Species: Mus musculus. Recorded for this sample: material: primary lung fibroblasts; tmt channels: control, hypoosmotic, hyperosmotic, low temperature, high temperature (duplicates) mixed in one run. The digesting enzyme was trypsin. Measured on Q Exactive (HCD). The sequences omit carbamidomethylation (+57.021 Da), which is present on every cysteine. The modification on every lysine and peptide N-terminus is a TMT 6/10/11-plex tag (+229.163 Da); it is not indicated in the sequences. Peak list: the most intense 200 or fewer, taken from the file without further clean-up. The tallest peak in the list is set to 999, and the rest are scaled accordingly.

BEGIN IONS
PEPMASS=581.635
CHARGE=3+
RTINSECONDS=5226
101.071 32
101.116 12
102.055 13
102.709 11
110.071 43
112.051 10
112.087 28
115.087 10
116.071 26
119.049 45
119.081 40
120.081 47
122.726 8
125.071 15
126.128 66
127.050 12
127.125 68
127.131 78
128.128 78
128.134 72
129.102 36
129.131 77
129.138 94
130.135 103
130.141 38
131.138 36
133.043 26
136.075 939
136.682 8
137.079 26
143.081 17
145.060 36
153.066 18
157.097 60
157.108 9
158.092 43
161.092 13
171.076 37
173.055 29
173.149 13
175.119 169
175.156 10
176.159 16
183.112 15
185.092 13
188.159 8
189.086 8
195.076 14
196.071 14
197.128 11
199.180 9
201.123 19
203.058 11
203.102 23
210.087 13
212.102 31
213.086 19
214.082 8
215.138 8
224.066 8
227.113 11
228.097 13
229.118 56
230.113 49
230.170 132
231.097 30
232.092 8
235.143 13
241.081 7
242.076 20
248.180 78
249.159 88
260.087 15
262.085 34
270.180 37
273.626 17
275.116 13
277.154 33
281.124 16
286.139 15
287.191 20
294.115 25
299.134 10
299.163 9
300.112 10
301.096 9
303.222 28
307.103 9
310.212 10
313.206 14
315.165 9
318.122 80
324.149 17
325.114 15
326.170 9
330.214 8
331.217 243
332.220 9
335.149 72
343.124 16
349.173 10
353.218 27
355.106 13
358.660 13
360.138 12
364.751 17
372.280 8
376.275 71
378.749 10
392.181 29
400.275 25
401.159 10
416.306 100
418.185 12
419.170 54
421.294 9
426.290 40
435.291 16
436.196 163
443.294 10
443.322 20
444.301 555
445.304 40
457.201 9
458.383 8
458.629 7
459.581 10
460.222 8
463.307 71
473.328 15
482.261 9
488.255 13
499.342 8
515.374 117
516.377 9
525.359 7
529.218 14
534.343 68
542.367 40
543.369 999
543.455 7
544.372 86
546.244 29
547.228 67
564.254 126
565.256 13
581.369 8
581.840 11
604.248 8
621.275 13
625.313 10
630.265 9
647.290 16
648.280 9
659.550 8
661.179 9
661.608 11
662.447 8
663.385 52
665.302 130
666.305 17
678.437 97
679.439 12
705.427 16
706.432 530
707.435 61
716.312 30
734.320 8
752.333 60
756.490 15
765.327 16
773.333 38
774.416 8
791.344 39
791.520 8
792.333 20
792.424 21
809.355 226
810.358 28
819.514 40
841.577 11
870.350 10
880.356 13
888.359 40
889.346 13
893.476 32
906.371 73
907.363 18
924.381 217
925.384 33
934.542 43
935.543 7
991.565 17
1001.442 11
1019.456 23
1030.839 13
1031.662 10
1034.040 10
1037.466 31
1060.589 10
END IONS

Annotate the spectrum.
  175.119 y1
  335.149 y2
  436.196 y3
  564.254 y4
  665.302 y5
  752.333 y6
  809.355 y7
  924.381 y8
  1037.466 y9
  331.217 b1
  444.301 b2
  543.369 b3
  706.432 b4
  819.514 b5
  934.542 b6
  991.565 b7
  157.108 y1-H2O
  158.092 y1-NH3
  318.122 y2-NH3
  418.185 y3-H2O
  419.170 y3-NH3
  210.087 y3-NH3^2+
  546.244 y4-H2O
  547.228 y4-NH3
  273.626 y4-H2O^2+
  647.290 y5-H2O
  648.280 y5-NH3
  324.149 y5-H2O^2+
  734.320 y6-H2O
  791.344 y7-H2O
  792.333 y7-NH3
  906.371 y8-H2O
  907.363 y8-NH3
  1019.456 y9-H2O
  426.290 b2-H2O
  525.359 b3-H2O
  1060.589 b8-H2O
  303.222 a1
  416.306 a2
  515.374 a3
  678.437 a4
  791.520 a5
  127.050 internal GS-H2O
  145.060 internal GS
  161.092 internal ST-CO
  171.076 internal ST-H2O
  173.055 internal DG
  189.086 internal ST
  201.123 internal LD-CO
  212.102 internal TQ-H2O
  229.118 internal LD
  230.113 internal TQ
  242.076 internal DGS-H2O
  249.159 internal YL-CO
  260.087 internal DGS
  262.085 internal TC
  277.154 internal YL
  286.139 internal LDG
  392.181 internal YLD
  101.071 imm. Q
  112.087 imm. R-NH3
  133.043 imm. C(cam)
  136.075 imm. Y
  230.170 intact tag
  126.128 reporter ion
  127.125 reporter ion
  127.131 reporter ion
  128.128 reporter ion
  128.134 reporter ion
  129.131 reporter ion
  129.138 reporter ion
  130.135 reporter ion
  130.141 reporter ion
  131.138 reporter ion
  137.079 imm. Y isotope
  332.220 b1 isotope
  445.304 b2 isotope
  516.377 a3 isotope
  544.372 b3 isotope
  565.256 y4 isotope
  666.305 y5 isotope
  679.439 a4 isotope
  707.435 b4 isotope
  810.358 y7 isotope
  925.384 y8 isotope
  935.543 b6 isotope

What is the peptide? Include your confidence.
TIVYLDGSTQTCR
Match confidence: 99%
Also possible: n/a

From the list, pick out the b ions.
b1, b2, b3, b4, b5, b6 and b7.

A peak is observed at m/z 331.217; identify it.
The ion at m/z 331.217 is b1, corresponding to the first residue (T), charge 1+.

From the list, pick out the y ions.
y1, y2, y3, y4, y5, y6, y7, y8 and y9.

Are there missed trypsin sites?
No site was missed.